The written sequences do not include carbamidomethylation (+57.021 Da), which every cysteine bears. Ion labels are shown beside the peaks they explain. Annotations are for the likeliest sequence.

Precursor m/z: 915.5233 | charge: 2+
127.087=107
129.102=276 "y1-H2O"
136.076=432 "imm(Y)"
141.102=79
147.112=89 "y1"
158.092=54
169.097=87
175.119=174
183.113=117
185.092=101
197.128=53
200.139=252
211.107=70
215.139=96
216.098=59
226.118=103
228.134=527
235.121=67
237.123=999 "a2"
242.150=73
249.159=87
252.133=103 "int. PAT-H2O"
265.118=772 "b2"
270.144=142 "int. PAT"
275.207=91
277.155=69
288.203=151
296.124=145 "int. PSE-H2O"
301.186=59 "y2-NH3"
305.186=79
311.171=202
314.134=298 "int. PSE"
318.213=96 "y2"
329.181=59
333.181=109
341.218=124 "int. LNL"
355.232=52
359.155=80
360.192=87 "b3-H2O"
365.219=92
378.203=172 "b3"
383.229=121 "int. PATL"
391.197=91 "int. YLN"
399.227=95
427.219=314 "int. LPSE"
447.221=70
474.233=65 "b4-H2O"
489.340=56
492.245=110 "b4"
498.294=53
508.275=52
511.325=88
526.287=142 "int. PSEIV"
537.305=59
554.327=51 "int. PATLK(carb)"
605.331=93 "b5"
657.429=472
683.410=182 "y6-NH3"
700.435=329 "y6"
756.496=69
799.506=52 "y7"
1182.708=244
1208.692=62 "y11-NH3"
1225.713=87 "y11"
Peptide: TYLNLPSEIVPATLK(carb)K
ID confidence: toss-up, 50%
Also possible: none

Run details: Enzymatic digestion was performed using trypsin. The fragments were produced by HCD.